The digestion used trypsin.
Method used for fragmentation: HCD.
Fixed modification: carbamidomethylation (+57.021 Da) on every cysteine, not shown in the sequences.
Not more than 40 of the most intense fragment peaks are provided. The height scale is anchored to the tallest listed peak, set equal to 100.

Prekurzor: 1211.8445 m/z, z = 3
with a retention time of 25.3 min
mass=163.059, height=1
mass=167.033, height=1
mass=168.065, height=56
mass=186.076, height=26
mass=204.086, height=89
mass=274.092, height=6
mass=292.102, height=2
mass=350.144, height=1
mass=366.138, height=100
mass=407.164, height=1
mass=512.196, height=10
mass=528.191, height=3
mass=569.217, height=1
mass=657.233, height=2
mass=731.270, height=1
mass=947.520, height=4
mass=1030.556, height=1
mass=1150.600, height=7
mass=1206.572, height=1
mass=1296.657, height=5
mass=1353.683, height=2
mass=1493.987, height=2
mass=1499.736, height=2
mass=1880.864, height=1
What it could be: none found
Observed mass: 3632.512 Da